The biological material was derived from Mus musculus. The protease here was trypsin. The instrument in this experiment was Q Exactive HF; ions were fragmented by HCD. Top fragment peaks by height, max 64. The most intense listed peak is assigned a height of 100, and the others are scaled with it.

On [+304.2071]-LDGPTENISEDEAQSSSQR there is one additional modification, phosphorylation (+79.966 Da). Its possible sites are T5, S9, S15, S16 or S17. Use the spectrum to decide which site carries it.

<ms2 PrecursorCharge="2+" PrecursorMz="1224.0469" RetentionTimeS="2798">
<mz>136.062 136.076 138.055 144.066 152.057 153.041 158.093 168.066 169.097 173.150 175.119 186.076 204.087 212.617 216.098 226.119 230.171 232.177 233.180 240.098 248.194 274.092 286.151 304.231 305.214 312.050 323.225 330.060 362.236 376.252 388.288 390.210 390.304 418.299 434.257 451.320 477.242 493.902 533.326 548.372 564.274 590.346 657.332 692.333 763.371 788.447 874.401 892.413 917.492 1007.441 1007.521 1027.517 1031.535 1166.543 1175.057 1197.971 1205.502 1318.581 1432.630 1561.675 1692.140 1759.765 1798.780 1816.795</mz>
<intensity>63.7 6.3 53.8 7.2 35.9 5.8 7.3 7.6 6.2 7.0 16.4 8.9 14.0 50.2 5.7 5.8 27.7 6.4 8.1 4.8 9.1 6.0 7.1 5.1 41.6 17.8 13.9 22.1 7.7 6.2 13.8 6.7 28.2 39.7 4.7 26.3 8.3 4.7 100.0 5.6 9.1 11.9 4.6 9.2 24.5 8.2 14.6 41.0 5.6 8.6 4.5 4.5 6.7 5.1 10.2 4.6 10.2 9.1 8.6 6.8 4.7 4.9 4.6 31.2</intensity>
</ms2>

Ion evidence (b5 at 788.447, b6 at 917.492 and b7 at 1031.535) fits S9, not T5. Evidence: y6 at 692.333, y7 at 763.371 and y8 at 892.413. Fits S9. Does not fit S15. Ion evidence (y6 at 692.333, y7 at 763.371 and y8 at 892.413) fits S9, not S16. With the modification at S9, the peptide reads [+304.2071]-LDGPTENIS[+79.9663]EDEAQSSSQR.

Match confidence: 99%
Assigned peaks: b2 (533.326); intact tag (305.214); y8 (892.413); b1 (418.299); y17-H3PO4 (1816.795); a1 (390.304); y7 (763.371); y1 (175.119); y8-H2O (874.401); b3 (590.346); parent-H3PO4(2+) (1175.057); y11-H3PO4 (1205.502); y6 (692.333); y5 (564.274); y12-H3PO4 (1318.581); y13-H3PO4 (1432.630); y9 (1007.441); y4 (477.242); b5 (788.447); y1-NH3 (158.093); y2-NH3 (286.151); y14-H3PO4 (1561.675); y3 (390.210); b7 (1031.535); int(QS) (216.098); b6 (917.492); y16-H3PO4 (1759.765)